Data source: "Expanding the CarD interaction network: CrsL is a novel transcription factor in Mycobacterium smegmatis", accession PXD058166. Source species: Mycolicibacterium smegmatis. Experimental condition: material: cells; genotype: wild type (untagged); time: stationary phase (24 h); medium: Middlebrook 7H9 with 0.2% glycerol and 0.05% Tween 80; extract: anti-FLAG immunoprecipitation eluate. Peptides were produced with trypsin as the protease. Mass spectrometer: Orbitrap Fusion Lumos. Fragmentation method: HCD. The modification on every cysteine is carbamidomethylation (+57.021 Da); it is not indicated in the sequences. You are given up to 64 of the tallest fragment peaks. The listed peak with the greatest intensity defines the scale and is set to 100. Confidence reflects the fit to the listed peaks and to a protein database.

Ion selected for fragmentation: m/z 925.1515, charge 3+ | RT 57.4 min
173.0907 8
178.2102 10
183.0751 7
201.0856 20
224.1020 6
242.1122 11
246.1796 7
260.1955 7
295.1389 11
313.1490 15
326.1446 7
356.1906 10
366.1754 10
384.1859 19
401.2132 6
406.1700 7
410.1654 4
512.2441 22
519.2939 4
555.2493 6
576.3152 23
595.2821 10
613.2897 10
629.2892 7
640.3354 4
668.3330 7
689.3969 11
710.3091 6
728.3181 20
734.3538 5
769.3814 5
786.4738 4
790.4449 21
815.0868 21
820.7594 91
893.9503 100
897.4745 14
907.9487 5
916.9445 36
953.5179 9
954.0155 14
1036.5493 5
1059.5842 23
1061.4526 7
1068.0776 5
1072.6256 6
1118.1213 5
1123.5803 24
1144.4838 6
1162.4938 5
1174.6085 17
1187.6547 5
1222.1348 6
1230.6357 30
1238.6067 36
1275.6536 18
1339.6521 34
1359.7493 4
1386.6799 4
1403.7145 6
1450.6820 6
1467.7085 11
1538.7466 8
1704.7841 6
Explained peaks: 820.7594 = y24+++ | 1230.6357 = y24++ | 201.0856 = b2 | 954.0155 = y18++ iso1 | 953.5179 = y18++ | 173.0907 = a2 | 183.0751 = b2-H2O | 260.1955 = y2 | 1072.6256 = y10 | 1222.1348 = y24-NH3++ | 1187.6547 = y11 | 1068.0776 = y20++ | 1359.7493 = y13 | 786.4738 = y7
ID: EAIPGGNTQITGQFTADSAKELANVLK
Est. probability: 0.90
Chemical formula: C120H197N33O42
Theoretical neutral mass: 2772.4294 Da
Protein: Protein translocase subunit SecD (secD, A0QWJ2)
Protein's organism: Mycolicibacterium smegmatis